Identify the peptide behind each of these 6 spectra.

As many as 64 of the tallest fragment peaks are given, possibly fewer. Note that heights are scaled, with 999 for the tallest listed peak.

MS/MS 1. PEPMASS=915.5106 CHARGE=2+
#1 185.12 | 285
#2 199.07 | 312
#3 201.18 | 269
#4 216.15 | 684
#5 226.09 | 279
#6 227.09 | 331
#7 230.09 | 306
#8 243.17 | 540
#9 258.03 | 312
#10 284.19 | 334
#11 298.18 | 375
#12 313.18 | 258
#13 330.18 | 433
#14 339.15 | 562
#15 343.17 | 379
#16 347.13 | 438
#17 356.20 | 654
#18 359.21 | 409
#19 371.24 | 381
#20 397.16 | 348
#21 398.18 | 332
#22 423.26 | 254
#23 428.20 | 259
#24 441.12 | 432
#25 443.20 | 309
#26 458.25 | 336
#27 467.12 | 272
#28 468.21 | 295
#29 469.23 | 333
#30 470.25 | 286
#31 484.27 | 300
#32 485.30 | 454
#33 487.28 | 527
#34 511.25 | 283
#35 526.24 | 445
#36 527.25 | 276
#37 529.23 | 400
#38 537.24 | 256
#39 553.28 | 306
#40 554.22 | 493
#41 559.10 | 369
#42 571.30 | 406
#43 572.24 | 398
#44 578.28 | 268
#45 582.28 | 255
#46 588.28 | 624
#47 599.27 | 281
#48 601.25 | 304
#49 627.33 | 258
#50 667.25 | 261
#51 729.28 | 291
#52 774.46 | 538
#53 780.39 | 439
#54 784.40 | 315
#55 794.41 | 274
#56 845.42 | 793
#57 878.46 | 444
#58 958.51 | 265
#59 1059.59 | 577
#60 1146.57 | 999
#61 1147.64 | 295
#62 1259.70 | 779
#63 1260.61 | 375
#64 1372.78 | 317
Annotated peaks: y3 +LVK 359.21, y4 +Q 487.28, y5 +T 588.28, y6 +W 774.46, y7 +A 845.42, y8 +I 958.51, y9 +T 1059.59, y10 +S 1146.57, y11 +L 1259.70, y12 +L 1372.78, b2 +SQ 216.15, b3 +N 330.18, b4 +Q 458.25, b5 +L 571.30, y4-H2O 469.23, b2-NH3 199.07, b3-NH3 313.18, b4-NH3 441.12, b5-H2O 553.28, b5-NH3 554.22, b6-NH3 667.25, y10 isotope 1147.64, y11 isotope 1260.61
Putative IDs: {"SQNQLLSTIAWTQLVK": 0.99}
Modified residues: none | Order not fixed by the main ion series: S1-Q2, L14-K16

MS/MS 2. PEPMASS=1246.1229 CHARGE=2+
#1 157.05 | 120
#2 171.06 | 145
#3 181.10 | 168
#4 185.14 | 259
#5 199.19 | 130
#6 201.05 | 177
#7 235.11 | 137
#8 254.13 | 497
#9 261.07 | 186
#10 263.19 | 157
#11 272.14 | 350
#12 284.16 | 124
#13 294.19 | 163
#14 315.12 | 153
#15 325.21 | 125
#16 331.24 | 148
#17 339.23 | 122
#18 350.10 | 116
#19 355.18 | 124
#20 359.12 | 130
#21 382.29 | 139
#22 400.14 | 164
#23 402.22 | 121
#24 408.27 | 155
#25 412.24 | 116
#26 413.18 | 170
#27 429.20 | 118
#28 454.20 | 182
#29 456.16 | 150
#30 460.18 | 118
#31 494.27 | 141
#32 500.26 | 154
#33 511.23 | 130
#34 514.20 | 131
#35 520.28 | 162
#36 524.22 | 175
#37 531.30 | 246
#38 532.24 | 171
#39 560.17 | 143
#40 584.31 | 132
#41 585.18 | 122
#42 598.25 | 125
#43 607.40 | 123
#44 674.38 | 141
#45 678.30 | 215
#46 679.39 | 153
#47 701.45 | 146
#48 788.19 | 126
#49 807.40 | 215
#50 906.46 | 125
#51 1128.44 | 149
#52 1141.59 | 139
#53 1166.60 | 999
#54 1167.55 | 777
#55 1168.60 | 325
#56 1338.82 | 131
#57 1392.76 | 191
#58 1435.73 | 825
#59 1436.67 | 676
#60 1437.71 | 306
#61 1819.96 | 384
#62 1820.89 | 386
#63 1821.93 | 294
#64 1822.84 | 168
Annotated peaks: y3 +AIK 331.24, y4 +E 460.18, y5 +A 531.30, y7 +AV 701.45, y11 1128.44, b2 +VY 263.19, b3 +S 350.10, y5-NH3 514.20, a2 235.11
Putative IDs: {"VYSLIDGGVC(+57.02)ANNPVAC(+57.02)AVAEAIK": 0.90}
Modified residues: carbamidomethylation on C10 and carbamidomethylation on C17 | Order not fixed by the main ion series: V1-Y2, L4-N13, P14-C17, A18-V19, A22-K24

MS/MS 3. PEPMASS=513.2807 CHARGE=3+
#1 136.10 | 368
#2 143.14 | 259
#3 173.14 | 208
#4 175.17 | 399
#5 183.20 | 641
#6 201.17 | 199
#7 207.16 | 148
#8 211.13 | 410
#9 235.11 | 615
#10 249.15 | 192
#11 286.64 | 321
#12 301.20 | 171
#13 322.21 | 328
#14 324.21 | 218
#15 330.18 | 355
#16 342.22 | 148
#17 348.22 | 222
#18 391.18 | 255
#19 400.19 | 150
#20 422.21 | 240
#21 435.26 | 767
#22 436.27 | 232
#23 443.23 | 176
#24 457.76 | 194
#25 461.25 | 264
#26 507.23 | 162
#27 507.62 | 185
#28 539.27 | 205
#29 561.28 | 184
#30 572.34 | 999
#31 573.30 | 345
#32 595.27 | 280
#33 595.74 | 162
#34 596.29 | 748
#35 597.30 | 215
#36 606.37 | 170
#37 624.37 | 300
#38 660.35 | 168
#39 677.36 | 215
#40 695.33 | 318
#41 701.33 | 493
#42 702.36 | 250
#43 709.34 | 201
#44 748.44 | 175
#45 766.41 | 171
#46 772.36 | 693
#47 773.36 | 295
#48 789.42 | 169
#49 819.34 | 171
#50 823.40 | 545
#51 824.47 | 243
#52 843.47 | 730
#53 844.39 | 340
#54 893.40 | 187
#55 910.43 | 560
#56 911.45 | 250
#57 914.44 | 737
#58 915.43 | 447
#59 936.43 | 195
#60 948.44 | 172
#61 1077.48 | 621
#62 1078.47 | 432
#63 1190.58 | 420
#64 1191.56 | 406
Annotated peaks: y1 +R 175.17, y2 +F 322.21, y3 +L 435.26, y4 +H 572.34, y4++ 286.64, y5 +E 701.33, y6 +A 772.36, y7 +A 843.47, y7++ 422.21, y8 +A 914.44, y8++ 457.76, y9 +Y 1077.48, y9++ 539.27, y10 +L 1190.58, y10++ 596.29, b2 +HP 235.11, b4 +IL 461.25, b5 +Y 624.37, b6 +A 695.33, b7 +A 766.41, b3-H2O 330.18, b4-H2O 443.23, b5-H2O 606.37, b6-H2O 677.36, b7-H2O 748.44, b9-H2O 948.44, a2 207.16, b3 or b6++ 348.22, parent-H2O+++ 507.62, imm(Y) 136.10, y3 isotope 436.27, y4 isotope 573.30, y5 isotope 702.36, y6 isotope 773.36, y7 isotope 844.39, y8 isotope 915.43, y9 isotope 1078.47
Putative IDs: {"HPILYAAAEHLFR": 0.99}
Modified residues: none | Order not fixed by the main ion series: H1-P2

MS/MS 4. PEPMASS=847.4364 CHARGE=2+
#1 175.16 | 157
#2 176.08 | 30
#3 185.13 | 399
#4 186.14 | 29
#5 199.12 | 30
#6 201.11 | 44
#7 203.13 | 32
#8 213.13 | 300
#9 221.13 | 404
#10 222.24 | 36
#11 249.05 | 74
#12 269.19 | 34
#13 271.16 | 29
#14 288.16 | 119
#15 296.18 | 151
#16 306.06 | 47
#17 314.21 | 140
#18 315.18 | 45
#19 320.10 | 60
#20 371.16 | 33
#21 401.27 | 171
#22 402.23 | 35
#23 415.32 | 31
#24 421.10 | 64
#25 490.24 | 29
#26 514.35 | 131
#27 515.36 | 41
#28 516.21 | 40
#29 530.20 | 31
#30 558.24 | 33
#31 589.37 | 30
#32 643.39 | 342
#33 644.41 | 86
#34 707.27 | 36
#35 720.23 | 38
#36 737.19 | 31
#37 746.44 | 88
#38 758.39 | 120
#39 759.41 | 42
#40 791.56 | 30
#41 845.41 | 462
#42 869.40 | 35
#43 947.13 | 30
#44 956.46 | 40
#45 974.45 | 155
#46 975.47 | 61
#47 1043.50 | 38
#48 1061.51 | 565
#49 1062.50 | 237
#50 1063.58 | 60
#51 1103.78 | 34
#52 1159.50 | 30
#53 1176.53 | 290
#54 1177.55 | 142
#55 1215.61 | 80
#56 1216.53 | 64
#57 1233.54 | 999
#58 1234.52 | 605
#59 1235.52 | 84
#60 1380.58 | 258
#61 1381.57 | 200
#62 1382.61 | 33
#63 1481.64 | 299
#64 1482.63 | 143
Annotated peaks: y1 +R 175.16, y2 +L 288.16, y3 +L 401.27, y4 +I 514.35, y5 +E 643.39, y6 +D 758.39, y7 +S 845.41, y8 +E 974.45, y9 +S 1061.51, y10 +D 1176.53, y11 +G 1233.54, y12 +F 1380.58, y13 +T 1481.64, b2 +LV 213.13, b3 +T 314.21, b7 720.23, y2-NH3 271.16, y8-H2O 956.46, y9-H2O 1043.50, y10-NH3 1159.50, y11-H2O 1215.61, b3-H2O 296.18, a2 185.13, a5 490.24, y3 isotope 402.23, y4 isotope 515.36, y5 isotope 644.41, y6 isotope 759.41, y8 isotope 975.47, y9 isotope 1062.50, y10 isotope 1177.55, y11 isotope 1234.52, y12 isotope 1381.57, y13 isotope 1482.63
Putative IDs: {"LVTFGDSESDEILLR": 0.99}
Modified residues: none | Order not fixed by the main ion series: L1-V2

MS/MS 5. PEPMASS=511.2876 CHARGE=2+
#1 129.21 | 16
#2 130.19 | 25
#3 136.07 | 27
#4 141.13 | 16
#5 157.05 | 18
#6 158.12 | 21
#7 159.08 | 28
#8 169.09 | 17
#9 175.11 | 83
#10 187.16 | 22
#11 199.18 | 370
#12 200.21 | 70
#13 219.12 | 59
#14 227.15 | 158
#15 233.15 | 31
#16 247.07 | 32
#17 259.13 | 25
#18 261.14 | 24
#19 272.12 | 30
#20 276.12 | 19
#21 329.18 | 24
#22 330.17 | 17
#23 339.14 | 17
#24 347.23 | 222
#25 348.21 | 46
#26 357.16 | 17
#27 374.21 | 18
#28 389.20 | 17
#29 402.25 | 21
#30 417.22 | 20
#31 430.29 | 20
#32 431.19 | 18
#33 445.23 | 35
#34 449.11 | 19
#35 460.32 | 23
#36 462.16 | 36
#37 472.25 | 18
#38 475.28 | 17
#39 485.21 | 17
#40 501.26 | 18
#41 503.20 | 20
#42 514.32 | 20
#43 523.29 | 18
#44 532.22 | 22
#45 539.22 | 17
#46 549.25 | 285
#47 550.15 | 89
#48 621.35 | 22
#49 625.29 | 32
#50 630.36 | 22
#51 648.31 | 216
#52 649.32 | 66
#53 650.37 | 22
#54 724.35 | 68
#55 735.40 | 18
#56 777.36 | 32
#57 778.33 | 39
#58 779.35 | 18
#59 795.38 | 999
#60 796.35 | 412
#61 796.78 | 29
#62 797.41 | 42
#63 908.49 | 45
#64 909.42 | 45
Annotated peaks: y1 +R 175.11, y2 +T 276.12, y3 +A 347.23, y4 +D 462.16, y5 +S 549.25, y6 +V 648.31, y7 +F 795.38, y8 +I 908.49, b2 +II 227.15, y1-NH3 158.12, y2-NH3 259.13, y3-H2O 329.18, y5-NH3 532.22, y6-H2O 630.36, y7-H2O 777.36, y7-NH3 778.33, a2 199.18, y5 isotope 550.15, y6 isotope 649.32, y7-NH3 isotope 779.35, y7 isotope 796.35
Putative IDs: {"IIFVSDATR": 0.99}
Modified residues: none | Order not fixed by the main ion series: none

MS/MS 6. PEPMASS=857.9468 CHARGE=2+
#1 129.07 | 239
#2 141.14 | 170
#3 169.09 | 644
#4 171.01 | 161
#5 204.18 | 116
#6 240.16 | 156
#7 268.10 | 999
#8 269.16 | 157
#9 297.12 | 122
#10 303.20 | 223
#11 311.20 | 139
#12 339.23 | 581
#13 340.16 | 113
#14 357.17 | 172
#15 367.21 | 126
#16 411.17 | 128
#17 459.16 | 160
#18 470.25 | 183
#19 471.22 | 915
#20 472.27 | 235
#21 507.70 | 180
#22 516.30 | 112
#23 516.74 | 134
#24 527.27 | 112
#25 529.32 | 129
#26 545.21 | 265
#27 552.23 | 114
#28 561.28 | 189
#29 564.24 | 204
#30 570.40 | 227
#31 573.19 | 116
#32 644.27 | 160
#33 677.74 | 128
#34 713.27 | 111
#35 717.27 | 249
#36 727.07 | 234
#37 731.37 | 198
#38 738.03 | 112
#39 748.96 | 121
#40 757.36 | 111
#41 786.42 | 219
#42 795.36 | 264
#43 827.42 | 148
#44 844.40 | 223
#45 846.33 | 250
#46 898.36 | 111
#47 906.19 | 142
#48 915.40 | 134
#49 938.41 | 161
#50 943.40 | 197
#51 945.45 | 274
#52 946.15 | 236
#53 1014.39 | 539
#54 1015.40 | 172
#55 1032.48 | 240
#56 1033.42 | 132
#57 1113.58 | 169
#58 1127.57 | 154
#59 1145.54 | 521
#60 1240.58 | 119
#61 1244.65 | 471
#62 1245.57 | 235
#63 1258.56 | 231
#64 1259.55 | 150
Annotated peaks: y3 +AGG 204.18, y4 +V 303.20, y6 +PA 471.22, y7 +V 570.40, y12 1113.58, b5 545.21, b7 +GD 717.27, b8 +E 846.33, b9 +V 945.45, b10 +S 1032.48, b11 +I 1145.54, b12 +V 1244.65, y7-H2O 552.23, b2-H2O 171.01, b5-H2O 527.27, b10-H2O 1014.39, b11-H2O 1127.57, y6 isotope 472.27, b10 isotope 1033.42, b12 isotope 1245.57
Putative IDs: {"TSIKDGDEVSIVPAVAGG": 0.99}
Modified residues: none | Order not fixed by the main ion series: T1-D5, P13-A14, A16-G18

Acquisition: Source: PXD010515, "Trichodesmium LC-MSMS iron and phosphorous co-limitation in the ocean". Sample origin: Trichodesmium erythraeum IMS101. The sample: strain: IMS101. The proteins had been digested by trypsin. The mass spectrometer was Orbitrap Fusion. Expect fragment mass errors of up to 0.5 m/z.